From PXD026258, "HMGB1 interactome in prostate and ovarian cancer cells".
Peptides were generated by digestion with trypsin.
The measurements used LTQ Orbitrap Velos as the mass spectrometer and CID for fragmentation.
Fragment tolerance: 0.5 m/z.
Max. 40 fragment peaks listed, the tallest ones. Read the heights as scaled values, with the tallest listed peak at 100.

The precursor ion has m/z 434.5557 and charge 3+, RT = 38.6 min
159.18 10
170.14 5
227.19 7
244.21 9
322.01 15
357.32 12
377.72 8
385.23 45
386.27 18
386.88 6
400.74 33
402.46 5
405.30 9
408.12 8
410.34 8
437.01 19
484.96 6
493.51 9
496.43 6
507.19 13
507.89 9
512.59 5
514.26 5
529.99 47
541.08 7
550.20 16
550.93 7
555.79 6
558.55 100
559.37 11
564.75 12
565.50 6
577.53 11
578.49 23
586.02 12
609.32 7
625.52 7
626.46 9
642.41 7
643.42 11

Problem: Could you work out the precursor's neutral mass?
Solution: 1300.645 Da. Working: subtract the proton mass 1.00728 from the m/z, then multiply by 3.

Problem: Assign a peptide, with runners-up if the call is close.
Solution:
* WGWTQGRWPK (almost certain, 99%)

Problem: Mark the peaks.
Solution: 558.55 (y9 2+); 529.99 (y8 2+ or b8 2+); 578.49 (b9 2+); 437.01 (y7 2+ or b7 2+); 643.42 (y5); 159.18 (imm W); 244.21 (y2 or b2)

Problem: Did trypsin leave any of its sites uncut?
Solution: 1 left uncut: after R7.